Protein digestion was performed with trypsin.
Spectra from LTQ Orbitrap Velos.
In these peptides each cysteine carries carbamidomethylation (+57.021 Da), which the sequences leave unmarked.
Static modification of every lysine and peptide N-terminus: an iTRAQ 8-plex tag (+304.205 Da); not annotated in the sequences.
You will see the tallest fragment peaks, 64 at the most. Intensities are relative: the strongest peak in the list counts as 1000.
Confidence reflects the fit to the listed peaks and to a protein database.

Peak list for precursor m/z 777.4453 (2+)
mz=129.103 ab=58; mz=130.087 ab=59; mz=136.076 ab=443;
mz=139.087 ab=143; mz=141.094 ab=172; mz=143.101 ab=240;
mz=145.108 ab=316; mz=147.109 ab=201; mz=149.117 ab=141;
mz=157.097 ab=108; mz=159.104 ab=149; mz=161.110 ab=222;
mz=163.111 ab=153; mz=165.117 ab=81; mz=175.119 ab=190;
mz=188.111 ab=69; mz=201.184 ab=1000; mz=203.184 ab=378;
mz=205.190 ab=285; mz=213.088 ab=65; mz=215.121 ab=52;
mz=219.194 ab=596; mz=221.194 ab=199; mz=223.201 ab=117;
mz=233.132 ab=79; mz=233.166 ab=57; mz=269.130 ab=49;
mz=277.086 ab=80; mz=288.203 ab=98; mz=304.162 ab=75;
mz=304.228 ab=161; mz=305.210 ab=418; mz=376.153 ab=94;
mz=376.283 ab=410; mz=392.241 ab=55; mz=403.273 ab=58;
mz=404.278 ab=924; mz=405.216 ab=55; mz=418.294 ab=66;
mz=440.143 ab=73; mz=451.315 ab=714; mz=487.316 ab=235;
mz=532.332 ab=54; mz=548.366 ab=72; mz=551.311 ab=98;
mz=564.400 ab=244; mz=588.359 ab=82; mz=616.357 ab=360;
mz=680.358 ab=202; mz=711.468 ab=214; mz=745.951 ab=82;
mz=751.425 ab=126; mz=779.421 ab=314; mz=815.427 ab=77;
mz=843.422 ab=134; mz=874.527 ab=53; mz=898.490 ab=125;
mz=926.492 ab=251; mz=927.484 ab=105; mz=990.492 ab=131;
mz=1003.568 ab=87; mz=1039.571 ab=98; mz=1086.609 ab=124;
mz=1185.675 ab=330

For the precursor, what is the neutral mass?
Evaluating 2 × (m/z − 1.00728) gives 1552.876 Da.

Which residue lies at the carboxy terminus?
The residue is lysine (K).

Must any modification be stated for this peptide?
Yes. Modification(s): oxidation on M2 and deamidation on Q3.

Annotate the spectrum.
136.076 is Y immonium, 305.210 is cleaved tag, 376.283 is a1, 404.278 is b1, 440.143 is internal M[Oxidation]Q[Deamidated]Y, 451.315 is y1, 487.316 is b2-CH4SO, 551.311 is b2, 564.400 is y2, 616.357 is b3-CH4SO, 680.358 is b3, 711.468 is y3, 779.421 is b4-CH4SO, 815.427 is a4, 843.422 is b4, 874.527 is y4, 926.492 is b5-CH4SO, 990.492 is b5, 1003.568 is y5, 1039.571 is b6-CH4SO, 1086.609 is y6-CH4SO

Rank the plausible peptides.
VM[Oxidation]Q[Deamidated]YFIK (99%)

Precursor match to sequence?
The mass error is -1.6 ppm, as the calculated m/z is 777.4465.